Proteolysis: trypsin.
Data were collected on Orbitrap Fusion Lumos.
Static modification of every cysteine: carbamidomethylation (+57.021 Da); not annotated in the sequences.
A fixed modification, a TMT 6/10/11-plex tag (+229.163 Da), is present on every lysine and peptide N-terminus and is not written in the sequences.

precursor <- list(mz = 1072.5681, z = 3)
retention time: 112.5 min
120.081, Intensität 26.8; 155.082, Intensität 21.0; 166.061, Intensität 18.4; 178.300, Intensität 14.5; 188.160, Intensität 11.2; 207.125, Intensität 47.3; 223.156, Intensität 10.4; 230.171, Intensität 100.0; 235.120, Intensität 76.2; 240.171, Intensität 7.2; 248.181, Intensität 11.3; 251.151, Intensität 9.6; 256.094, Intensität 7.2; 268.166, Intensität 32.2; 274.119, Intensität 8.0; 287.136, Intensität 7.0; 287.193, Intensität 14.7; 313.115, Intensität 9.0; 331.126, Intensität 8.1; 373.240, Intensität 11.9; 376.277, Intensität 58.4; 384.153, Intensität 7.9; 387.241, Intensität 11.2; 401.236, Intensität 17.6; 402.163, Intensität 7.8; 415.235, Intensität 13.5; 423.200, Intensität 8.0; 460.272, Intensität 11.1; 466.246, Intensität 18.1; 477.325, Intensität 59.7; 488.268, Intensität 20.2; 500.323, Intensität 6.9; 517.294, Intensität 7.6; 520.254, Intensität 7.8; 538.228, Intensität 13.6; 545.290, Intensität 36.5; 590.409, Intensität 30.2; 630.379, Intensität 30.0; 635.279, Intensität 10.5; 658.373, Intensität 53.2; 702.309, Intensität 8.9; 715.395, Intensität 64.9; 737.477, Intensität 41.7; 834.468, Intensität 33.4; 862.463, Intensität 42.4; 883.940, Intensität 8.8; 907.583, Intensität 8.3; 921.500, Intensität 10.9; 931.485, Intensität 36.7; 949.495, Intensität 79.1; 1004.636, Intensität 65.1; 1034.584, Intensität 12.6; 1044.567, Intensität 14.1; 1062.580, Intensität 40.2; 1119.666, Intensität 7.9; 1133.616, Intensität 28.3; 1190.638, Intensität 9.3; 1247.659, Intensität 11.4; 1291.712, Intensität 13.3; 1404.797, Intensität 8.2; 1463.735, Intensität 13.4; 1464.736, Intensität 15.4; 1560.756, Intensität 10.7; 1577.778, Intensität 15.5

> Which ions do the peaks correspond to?
imm F	120.081
internal PG	155.082
internal PH-28	207.125
internal HI-28	223.156
intact tag	230.171
internal PH	235.120
internal HI	251.151
internal PGI	268.166
internal AGGT	287.136
b1	287.193
internal TDN-18	313.115
internal TDN	331.126
a2	373.240
y1	376.277
b2	401.236
internal PGIF	415.235
internal HIGD	423.200
a3	460.272
y2	477.325
b3	488.268
a4	517.294
internal PHIGD	520.254
b4	545.290
y3	590.409
a5	630.379
internal PHIGDD	635.279
b5	658.373
b6	715.395
y4	737.477
a7	834.468
b7	862.463
y6	907.583
a8	921.500
b8-18	931.485
b8	949.495
y7	1004.636
a9	1034.584
b9-18	1044.567
b9	1062.580
y8	1119.666
b10	1133.616
b11	1190.638
b12	1247.659
y10	1291.712
y11	1404.797
b14	1463.735
b14+i	1464.736
b15-17	1560.756
b15	1577.778

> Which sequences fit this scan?
1. GNSGLGFSIAGGTDNPHIGDDPGIFITK, probability 99%

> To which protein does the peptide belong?
Disks large homolog 2 (Dlg2, Q91XM9), residues 104 to 131.

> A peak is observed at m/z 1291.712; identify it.
The peak at m/z 1291.712 belongs to y10, i.e. the last 10 residues (GDDPGIFITK), charge 1+.

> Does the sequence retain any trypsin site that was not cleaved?
None present.

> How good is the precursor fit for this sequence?
The mass error is +5.0 ppm, as the calculated m/z is 1072.5628.